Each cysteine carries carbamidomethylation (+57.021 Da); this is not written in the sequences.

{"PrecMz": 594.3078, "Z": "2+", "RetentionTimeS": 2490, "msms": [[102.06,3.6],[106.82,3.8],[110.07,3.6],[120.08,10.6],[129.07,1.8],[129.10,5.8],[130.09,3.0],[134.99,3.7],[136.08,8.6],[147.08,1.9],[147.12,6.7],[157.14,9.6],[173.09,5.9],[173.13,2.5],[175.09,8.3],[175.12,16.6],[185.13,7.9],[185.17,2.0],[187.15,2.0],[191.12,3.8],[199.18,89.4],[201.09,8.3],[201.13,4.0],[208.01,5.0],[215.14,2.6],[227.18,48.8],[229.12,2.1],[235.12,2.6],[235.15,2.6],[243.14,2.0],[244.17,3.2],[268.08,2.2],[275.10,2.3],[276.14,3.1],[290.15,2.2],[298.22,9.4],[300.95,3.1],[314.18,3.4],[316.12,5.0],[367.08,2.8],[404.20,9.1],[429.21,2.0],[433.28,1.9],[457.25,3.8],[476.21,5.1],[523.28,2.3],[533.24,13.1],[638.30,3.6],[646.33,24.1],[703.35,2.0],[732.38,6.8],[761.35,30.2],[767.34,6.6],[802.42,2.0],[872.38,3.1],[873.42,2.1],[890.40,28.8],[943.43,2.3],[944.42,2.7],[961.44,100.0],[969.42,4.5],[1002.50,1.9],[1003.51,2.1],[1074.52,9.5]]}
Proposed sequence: LLAEDLENDR
Chance of being right: 99%
Close rivals: none
Chemical formula: C49H82N14O20
Calculated monoisotopic mass: 1186.5830 Da
Intensity explained: 76%
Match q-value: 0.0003
Neutral mass: 1186.601 Da
Explained peaks: 102.06 = immonium E | 157.14 = LA-CO internal | 173.09 = AE-CO internal | 175.12 = y1 | 185.13 = LA internal | 199.18 = a2 | 201.09 = AE internal | 201.13 = DL-CO internal | 215.14 = LE-CO internal | 227.18 = b2 | 229.12 = DL internal | 243.14 = LE internal | 290.15 = y2 | 298.22 = b3 | 314.18 = LAE internal | 316.12 = AED internal | 404.20 = y3 | 429.21 = LAED internal | 533.24 = y4 | 646.33 = y5 | 761.35 = y6 | 872.38 = y7-H2O | 890.40 = y7 | 943.43 = y8-H2O | 961.44 = y8 | 1074.52 = y9

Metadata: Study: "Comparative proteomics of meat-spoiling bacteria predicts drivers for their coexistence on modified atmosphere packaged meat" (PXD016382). Sample details: material: bacterial cells; medium: meat simulation medium; time: exponential growth phase. The proteins had been digested by trypsin. Recorded with HCD fragmentation (instrument: Q Exactive HF-X).